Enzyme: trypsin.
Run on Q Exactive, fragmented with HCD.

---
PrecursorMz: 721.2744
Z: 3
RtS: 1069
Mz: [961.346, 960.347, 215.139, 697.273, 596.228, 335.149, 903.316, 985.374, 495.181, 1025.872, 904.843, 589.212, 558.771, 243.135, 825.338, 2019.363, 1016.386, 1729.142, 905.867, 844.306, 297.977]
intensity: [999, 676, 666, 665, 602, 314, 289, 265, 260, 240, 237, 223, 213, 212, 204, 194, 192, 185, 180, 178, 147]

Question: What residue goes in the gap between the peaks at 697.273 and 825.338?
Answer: The separation is 128.065, consistent with glutamine (Q) at residue mass 128.059.

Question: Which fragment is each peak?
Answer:
- 960.347: y(14)²⁺
- 215.139: a(2)
- 697.273: y(5)
- 596.228: y(4)
- 335.149: y(2)
- 903.316: y(13)²⁺
- 985.374: y(7)
- 495.181: y(3)
- 243.135: b(2)
- 825.338: y(6)

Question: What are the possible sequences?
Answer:
* LENC[Carbamidomethyl]C[Carbamidomethyl]RPSC[Carbamidomethyl]C[Carbamidomethyl]QTTC[Carbamidomethyl]C[Carbamidomethyl]R, probability 99%